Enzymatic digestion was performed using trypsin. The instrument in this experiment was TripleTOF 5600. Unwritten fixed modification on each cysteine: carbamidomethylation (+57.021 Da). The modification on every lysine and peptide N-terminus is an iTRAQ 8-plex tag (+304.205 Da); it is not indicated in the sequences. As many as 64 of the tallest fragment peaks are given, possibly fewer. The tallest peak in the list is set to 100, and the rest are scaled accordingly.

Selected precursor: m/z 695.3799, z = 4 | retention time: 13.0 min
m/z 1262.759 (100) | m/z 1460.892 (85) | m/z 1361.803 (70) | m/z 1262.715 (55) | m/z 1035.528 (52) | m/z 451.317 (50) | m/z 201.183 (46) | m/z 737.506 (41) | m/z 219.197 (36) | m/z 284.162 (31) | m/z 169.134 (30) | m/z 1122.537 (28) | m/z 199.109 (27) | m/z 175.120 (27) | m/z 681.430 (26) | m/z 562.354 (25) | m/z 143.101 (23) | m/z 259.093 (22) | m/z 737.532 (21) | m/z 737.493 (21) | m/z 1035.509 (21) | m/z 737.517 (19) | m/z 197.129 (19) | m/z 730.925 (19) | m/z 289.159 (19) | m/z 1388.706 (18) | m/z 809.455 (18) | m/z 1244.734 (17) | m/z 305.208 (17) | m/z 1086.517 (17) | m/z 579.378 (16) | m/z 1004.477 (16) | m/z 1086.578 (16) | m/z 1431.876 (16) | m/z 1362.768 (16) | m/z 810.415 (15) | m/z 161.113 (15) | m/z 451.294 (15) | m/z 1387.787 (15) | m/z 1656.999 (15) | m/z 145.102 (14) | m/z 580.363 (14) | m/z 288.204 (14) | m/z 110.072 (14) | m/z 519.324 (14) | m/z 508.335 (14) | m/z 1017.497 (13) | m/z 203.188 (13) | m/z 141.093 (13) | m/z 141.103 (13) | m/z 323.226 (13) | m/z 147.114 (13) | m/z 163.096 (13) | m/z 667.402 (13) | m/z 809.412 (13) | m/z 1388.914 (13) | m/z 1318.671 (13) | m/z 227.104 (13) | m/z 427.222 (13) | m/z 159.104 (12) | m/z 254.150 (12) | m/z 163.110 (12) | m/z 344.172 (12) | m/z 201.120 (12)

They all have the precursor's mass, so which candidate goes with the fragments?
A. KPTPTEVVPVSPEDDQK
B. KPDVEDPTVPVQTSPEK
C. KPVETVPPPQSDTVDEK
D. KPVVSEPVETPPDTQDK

A
The b and y ion matches total 10 for A, 3 for B, 3 for C and 2 for D.

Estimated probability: 99%
Peak labels:
mz,ion
451.32,y1
579.38,y2
1035.53,y6
1122.54,y7
1318.67,y9
737.52,b1
1262.76,b6
1361.80,b7
1460.89,b8
1657.00,b10
562.35,y2-NH3
1017.50,y6-H2O
1244.73,b6-H2O
284.16,PVS internal